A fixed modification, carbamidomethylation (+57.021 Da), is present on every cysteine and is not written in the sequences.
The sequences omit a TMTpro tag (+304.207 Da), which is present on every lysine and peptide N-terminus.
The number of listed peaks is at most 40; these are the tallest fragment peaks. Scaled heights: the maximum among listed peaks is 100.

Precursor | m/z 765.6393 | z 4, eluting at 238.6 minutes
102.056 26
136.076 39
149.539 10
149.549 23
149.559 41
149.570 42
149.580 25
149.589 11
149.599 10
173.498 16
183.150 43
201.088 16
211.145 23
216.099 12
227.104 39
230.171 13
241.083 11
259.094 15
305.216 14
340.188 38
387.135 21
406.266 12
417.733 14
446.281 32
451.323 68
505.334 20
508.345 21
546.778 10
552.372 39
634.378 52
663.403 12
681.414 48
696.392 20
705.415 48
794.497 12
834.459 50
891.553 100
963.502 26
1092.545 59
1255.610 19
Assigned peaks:
y1 +K: 451.323
y2 +T: 552.372
y3 +E: 681.414
y4 +I: 794.497
y5 +P: 891.553
y5²⁺: 446.281
b1 +T: 406.266
b2 +V: 505.334
b3 +E: 634.378
b4 +A: 705.415
b5 +E: 834.459
b6 +E: 963.502
b7 +E: 1092.545
b8 +Y: 1255.610
y3-H2O: 663.403
int PI-CO: 183.150
int EA: 201.088
int PI: 211.145
int PE: 227.104
int EE-H2O: 241.083
int EE: 259.094
int PEL: 340.188
int CPE: 387.135
immonium E: 102.056
immonium Y: 136.076
intact tag: 305.216
Likeliest peptide: TVEAEEEYAEDCPELVPIETK
Est. probability: 99%
Alternative assignments: nothing close
Mods: only the fixed ones
Calculated mass: 3058.5190 Da
Mass error: +3.0 ppm
Explained intensity: 77%
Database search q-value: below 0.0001
From protein: Zinc-regulated GTPase metalloprotein activator 1 (Zng1, Q8VEH6)
Taxon: Mus musculus

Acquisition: Biological source: Mus musculus. Protease used: trypsin. Measured on Orbitrap Fusion (HCD).